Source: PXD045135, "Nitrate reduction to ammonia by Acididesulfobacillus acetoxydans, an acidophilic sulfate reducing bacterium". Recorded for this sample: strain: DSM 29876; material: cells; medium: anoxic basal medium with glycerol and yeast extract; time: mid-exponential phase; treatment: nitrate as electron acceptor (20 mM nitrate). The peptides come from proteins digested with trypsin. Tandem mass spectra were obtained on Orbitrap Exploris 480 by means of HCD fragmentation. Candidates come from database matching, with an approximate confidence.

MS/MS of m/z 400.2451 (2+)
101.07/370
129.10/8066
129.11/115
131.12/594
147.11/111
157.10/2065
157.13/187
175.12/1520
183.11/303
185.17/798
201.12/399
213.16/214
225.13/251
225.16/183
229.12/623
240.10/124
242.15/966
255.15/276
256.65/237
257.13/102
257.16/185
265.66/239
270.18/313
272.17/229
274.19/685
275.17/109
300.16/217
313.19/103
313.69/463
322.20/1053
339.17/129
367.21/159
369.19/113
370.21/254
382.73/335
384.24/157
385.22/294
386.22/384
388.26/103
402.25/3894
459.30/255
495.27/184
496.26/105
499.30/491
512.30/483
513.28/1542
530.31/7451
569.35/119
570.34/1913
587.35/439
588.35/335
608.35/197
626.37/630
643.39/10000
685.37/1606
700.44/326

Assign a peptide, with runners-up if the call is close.
GVLQQVR, 99%

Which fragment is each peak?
{"175.12": "y1", "274.19": "y2", "402.25": "y3", "530.31": "y4", "265.66": "y4++", "643.39": "y5", "322.20": "y5++", "157.10": "b2", "270.18": "b3", "257.16": "y2-NH3", "384.24": "y3-H2O", "385.22": "y3-NH3", "512.30": "y4-H2O", "513.28": "y4-NH3", "626.37": "y5-NH3", "313.69": "y5-NH3++", "129.10": "a2", "185.17": "VL-CO internal", "213.16": "VL internal", "242.15": "LQ internal", "257.13": "QQ internal", "370.21": "LQQ internal", "101.07": "immonium Q", "129.11": "immonium R"}
Likely interfering peptide: LDALNPR (2+, m/z 399.73): b2 229.12, y2 272.17, b3 300.16, y3 386.22, y4 499.30, y5 570.34, y6 685.37